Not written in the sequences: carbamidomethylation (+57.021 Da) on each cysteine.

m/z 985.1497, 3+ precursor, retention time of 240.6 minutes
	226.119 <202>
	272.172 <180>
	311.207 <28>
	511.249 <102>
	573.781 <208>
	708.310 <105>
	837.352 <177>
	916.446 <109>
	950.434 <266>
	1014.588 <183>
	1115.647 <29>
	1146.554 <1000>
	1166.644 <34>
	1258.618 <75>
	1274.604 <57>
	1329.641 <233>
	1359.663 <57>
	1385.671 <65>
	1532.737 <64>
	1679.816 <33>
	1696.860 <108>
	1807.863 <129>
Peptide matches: {"LDQAFINGHFELFFQPVIECASSQR": 0.90}
Chemical formula: C134H197N35O39S; Calculated monoisotopic mass: 2952.4229 Da; Matched intensity: 67%; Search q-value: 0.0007; Species: Pseudomonas putida; Neutral mass: 2952.427 Da
Fragment annotation:
	226.119 <202> int(QP)
	272.172 <180> unassigned
	311.207 <28> unassigned
	511.249 <102> unassigned
	573.781 <208> y10++
	708.310 <105> y6
	837.352 <177> y7
	916.446 <109> unassigned
	950.434 <266> y8
	1014.588 <183> unassigned
	1115.647 <29> unassigned
	1146.554 <1000> y10
	1166.644 <34> unassigned
	1258.618 <75> unassigned
	1274.604 <57> y11
	1329.641 <233> unassigned
	1359.663 <57> unassigned
	1385.671 <65> b12
	1532.737 <64> b13
	1679.816 <33> b14
	1696.860 <108> unassigned
	1807.863 <129> b15

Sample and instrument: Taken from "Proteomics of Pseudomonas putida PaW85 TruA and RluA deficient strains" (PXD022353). In terms of species, the sample is from Pseudomonas putida KT2440. Conditions of this sample: strain: PaW85 (KT2440 isogenic); material: whole cells; genotype: rluA deletion; medium: M9 glucose + casamino acids; time: mid-log phase. Proteins were digested with trypsin. Instrument = LTQ Orbitrap XL.